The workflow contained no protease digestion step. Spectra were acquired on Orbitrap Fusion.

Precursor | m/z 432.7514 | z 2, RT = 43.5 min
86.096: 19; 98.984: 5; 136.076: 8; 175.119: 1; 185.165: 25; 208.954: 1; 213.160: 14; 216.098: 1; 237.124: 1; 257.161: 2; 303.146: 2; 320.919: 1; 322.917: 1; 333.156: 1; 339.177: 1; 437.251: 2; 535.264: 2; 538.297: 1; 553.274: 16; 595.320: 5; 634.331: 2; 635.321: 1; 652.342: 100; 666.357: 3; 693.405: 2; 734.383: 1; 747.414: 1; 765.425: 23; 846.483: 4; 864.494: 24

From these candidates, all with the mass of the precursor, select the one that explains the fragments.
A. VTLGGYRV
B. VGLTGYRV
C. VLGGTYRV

It's C: VLGGTYRV. Per candidate, the matched b and y ions number 3 for A, 4 for B and 7 for C.

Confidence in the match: 99%
Fragment ions:
* 437.25 = y3
* 538.30 = y4
* 595.32 = y5
* 652.34 = y6
* 765.43 = y7
* 213.16 = b2
* 747.41 = b7
* 257.16 = y2-NH3
* 634.33 = y6-H2O
* 635.32 = y6-NH3
* 185.17 = a2
* 864.49 = p
* 216.10 = int GGT
* 86.10 = imm L/I
* 136.08 = imm Y